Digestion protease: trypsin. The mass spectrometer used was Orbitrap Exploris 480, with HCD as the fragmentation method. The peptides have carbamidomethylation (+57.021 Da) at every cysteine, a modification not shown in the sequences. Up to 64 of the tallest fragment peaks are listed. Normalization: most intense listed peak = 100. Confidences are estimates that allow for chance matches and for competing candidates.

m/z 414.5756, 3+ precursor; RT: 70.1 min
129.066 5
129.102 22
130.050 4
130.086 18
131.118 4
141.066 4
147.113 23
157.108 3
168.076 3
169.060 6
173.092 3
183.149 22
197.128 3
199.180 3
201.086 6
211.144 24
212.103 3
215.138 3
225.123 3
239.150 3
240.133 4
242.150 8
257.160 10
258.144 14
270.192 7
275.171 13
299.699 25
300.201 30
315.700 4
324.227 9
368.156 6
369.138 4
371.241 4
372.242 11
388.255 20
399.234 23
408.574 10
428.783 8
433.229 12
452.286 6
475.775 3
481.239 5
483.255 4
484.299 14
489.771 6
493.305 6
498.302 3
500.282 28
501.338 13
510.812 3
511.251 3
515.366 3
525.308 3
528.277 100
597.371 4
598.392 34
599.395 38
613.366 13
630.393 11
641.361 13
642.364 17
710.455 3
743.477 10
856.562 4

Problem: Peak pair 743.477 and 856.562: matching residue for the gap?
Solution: Peak-to-peak difference 113.085; matches leucine or isoleucine (L/I), residue mass 113.084.

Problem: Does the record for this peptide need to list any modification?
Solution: No, none.

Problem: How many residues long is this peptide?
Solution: It has 11 residues.

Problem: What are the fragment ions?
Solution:
129.10 y1-H2O
130.09 y1-NH3
147.11 y1
168.08 b2-H2O
169.06 b2-NH3
315.70 y5++
368.16 b4-H2O
369.14 b4-NH3
372.24 y6++
408.57 precursor-H2O+++
428.78 y7++
433.23 b8-H2O++
481.24 b5-H2O
484.30 y8-H2O++
489.77 b9-H2O++
493.31 y8++
498.30 internal LLDR
515.37 y4
613.37 y5-NH3
630.39 y5
743.48 y6
856.56 y7

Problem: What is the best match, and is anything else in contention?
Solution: QGAELLDRLVK
How sure: 90%

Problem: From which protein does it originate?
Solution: Protein VAC14 homolog (LOC113505326, A0A7E5WU15), residues 151 to 161.

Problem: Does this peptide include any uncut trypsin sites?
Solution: 1: after R8.

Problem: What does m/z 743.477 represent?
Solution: That peak, m/z 743.477, is y6: the last 6 residues (LDRLVK), charge 1+.

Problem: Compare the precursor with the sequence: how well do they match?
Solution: The m/z calculates to 414.5786, so the error is -7.2 ppm.